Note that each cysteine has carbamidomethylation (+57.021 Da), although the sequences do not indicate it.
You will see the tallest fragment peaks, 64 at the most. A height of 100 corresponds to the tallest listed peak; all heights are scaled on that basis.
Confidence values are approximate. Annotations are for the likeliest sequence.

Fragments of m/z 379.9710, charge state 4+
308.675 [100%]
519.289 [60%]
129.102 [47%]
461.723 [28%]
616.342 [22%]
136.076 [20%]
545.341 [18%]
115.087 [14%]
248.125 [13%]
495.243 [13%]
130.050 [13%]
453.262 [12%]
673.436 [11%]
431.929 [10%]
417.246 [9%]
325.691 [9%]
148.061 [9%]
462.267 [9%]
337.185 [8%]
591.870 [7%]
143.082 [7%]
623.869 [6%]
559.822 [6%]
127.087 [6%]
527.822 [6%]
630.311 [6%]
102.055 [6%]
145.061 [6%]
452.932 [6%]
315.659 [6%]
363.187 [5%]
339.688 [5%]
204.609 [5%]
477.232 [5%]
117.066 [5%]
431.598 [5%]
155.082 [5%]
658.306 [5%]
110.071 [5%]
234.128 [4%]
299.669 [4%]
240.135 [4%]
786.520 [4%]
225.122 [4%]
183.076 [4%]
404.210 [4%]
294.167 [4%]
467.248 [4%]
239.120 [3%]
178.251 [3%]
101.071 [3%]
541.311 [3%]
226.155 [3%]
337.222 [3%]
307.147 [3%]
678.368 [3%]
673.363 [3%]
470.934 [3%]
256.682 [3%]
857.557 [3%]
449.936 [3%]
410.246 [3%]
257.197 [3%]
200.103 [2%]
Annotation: immonium Q at 101.071, immonium E at 102.055, a_2 at 115.087, y_1-H2O at 130.050, b_2 at 143.082, y_1 at 148.061, y_5 2+ at 337.222, y_3 at 417.246, y_9-CH4SO 2+ at 527.822, y_4 at 545.341, y_9 2+ at 559.822, y_10-CH4SO 2+ at 591.870, y_10 2+ at 623.869, y_5 at 673.436, y_6 at 786.520, y_7 at 857.557
Assignment: AAQKNM[+15.9949]ALKKIRE
Conf.: 99%
PTMs: oxidation on M6
Error: -0.4 ppm
Cleavages seen: 9 of 12
Source protein: Myosin-9 (MYH9, P35579)
Residues: 1096-1108
Protein's organism: Homo sapiens
Residues the ladder does not order: N5-M6, I11-R12

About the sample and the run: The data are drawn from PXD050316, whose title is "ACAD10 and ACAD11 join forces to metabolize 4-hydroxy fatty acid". The sample comes from Homo sapiens. The sample: material: cell lysate affinity pull-down; extract: anti-HA pull-down. Protease used: Glu-C. MS2 spectra: HCD, acquired on Orbitrap Fusion Lumos.